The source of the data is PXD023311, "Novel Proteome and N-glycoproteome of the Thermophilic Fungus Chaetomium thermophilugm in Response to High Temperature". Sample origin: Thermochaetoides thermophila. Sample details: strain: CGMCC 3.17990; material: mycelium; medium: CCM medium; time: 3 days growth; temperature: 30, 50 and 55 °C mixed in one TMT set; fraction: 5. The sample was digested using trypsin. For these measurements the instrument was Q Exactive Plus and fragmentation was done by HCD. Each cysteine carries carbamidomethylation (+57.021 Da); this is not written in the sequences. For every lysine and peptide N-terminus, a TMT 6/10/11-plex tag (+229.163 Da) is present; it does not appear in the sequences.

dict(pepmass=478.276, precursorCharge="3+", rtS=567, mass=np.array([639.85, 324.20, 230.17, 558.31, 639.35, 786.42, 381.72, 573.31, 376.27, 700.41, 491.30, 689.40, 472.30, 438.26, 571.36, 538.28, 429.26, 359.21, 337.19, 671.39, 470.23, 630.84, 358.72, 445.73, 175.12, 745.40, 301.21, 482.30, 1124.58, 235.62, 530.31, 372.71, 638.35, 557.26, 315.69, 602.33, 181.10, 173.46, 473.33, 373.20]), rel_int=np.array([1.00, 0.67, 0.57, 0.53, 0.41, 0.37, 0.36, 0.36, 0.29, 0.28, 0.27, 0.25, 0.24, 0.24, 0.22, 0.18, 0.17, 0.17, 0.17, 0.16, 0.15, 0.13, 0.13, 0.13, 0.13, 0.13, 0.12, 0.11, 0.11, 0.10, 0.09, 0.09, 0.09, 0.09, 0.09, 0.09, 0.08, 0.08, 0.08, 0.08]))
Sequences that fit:
* AQELN[+0.9840]RDK, very high
PTMs: deamidation on N5 | Chemical formula: C55[13C]8H107N15[15N]2O20 | Calculated monoisotopic mass: 1431.8087 Da | Matched intensity: 47% | Bonds covered: 7 of 7 | Protein: Uncharacterized protein (CTHT_0012570, G0S172) | Location: 62-69 | Stretches of unproven order: none
Ions assigned:
* 230.17 = intact tag
* 301.21 = b1
* 315.69 = y3-NH3++
* 324.20 = y3++
* 372.71 = y4-H2O++
* 373.20 = y4-NH3++
* 376.27 = y1
* 381.72 = y4++
* 429.26 = b2
* 438.26 = y5++
* 491.30 = y2
* 530.31 = a3
* 558.31 = b3
* 671.39 = b4
* 745.40 = y4-NH3
* 786.42 = b5